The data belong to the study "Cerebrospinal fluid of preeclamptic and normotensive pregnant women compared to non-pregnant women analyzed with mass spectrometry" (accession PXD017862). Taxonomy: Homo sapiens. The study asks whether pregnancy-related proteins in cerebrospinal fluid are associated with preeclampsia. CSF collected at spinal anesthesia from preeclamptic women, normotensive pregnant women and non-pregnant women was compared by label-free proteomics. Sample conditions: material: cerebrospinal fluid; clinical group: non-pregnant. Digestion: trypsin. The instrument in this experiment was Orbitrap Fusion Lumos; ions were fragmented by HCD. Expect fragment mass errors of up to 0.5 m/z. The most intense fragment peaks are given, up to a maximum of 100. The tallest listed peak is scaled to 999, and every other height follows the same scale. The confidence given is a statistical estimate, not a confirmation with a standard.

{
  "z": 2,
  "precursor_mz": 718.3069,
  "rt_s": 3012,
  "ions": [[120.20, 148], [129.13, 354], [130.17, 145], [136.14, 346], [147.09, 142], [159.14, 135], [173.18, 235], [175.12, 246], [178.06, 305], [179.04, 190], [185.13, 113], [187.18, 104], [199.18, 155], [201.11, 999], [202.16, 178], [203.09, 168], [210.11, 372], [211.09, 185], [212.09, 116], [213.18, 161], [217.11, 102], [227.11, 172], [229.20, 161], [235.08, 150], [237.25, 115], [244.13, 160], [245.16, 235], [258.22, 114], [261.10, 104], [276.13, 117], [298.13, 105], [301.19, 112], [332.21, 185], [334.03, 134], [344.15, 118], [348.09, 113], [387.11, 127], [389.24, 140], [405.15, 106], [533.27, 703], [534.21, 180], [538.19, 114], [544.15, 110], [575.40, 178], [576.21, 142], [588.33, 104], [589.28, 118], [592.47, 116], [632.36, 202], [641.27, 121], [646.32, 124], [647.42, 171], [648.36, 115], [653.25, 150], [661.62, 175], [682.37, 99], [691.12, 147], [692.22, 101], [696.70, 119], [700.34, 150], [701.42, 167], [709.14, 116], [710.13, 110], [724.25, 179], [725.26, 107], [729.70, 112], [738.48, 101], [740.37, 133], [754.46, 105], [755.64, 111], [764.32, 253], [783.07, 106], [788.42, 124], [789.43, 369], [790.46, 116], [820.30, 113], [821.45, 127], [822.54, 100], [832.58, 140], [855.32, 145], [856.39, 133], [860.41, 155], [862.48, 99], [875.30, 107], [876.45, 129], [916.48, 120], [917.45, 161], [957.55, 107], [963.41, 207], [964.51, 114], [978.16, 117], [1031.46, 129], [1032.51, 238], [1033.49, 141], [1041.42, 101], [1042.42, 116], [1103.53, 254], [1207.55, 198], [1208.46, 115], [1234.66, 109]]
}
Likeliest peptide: DIDECDIVPDACK
Reliability: near certain
PTMs: none; Elemental formula: C58H94N14O24S2; Explained intensity: 23%; Backbone bonds with an ion: 8 of 12; Protein: EGF-containing fibulin-like extracellular matrix protein 1 (EFEMP1, Q12805); Protein positions: 44-56; Measured neutral mass: 1434.599 Da
Assigned peaks: y_1+ at 147.09, y_5+ at 533.27, y_6+ at 632.36, y_8+ at 860.41, y_9+ at 963.41, y_11+ at 1207.55, b_2+ at 229.20, b_3+ at 344.15, b_6+ at 691.12, y_1-H2O+ at 129.13, a_2+ at 201.11, y_5+ iso1 at 534.21, y_9+ iso1 at 964.51, y_11+ iso1 at 1208.46